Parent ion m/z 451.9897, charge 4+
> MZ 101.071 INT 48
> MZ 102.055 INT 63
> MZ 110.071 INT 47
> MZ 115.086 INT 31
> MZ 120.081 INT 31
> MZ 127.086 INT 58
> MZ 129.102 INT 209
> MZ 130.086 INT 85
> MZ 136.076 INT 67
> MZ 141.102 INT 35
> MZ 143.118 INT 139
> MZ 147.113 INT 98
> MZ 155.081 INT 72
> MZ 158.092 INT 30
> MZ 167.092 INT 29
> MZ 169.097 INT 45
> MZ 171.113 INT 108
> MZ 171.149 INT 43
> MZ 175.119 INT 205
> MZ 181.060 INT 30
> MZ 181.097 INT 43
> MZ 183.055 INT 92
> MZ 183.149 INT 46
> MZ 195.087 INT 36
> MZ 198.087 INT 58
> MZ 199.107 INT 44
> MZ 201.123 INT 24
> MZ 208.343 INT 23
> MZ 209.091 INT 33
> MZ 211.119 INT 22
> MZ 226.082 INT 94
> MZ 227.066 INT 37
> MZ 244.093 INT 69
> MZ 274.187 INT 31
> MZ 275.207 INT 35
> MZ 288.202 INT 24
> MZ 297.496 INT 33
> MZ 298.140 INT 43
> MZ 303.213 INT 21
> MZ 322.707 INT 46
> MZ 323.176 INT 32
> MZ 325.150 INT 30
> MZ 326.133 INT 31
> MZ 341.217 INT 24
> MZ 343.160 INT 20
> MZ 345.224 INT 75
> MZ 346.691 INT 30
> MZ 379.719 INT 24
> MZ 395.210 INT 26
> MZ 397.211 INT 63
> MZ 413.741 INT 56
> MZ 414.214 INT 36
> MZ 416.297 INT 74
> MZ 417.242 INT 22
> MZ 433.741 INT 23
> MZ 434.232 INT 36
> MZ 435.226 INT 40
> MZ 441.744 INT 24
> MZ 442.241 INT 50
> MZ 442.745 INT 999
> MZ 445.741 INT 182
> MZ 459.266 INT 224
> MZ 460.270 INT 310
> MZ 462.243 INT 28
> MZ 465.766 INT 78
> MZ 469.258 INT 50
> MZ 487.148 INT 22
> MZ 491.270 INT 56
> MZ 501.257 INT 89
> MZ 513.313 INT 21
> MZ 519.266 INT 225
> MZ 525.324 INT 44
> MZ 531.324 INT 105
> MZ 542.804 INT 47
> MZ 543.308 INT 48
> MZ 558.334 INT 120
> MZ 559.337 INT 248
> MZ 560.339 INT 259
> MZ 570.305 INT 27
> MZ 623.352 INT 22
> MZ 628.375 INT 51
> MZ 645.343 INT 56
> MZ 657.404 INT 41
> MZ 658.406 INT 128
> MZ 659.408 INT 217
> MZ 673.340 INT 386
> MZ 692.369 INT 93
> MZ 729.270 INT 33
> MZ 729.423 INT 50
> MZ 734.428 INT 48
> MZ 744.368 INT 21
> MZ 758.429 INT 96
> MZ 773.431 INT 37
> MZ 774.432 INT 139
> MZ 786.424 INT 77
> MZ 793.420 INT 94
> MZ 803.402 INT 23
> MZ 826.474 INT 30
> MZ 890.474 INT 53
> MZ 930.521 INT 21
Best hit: ARAYGPGIEPTGNM(ox)VKK
Conf.: 99%
Formula: C78H129N23O24S; Calculated monoisotopic mass: 1803.9302 Da; Matched intensity: 30%; Taxon: Homo sapiens; Neutral mass: 1803.930 Da; Stretches of unproven order: R2-Y4, P6-G7, G12-V15
Peak identities: 102.055: imm(E), 129.102: y1-H2O, 130.086: y1-NH3, 136.076: imm(Y), 147.113: y1, 211.119: b2-NH3, 275.207: y2, 297.496: y8+++, 346.691: y6++, 397.211: y7++, 413.741: y8-CH4SO++, 434.232: y16++++, 445.741: y8++, 462.243: b4, 491.270: a5, 501.257: b5-H2O, 519.266: b5, 628.375: y6-CH4SO, 645.343: a7, 673.340: b7, 692.369: y6, 729.423: y7-CH4SO, 758.429: a8, 786.424: b8, 793.420: y7, 826.474: y8-CH4SO, 890.474: y8
Further peaks fit a co-eluting peptide: QDVVNAVR, 2+, precursor 450.75. Ions: 175.119: y1, 244.093: b2, 274.187: y2, 343.160: b3, 345.224: y3, 459.266: y4, 558.334: y5, 657.404: y6

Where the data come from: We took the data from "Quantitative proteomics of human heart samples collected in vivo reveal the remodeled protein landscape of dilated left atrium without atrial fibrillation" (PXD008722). The sample was taken from Homo sapiens. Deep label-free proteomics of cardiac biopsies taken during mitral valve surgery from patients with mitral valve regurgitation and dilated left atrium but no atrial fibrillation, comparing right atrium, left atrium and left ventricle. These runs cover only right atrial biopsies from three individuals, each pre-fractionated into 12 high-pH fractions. Experimental condition: material: right atrium biopsy; clinical group: mitral valve regurgitation; fraction: 3. Digestion protease: trypsin. Spectra were recorded on Q Exactive using HCD fragmentation.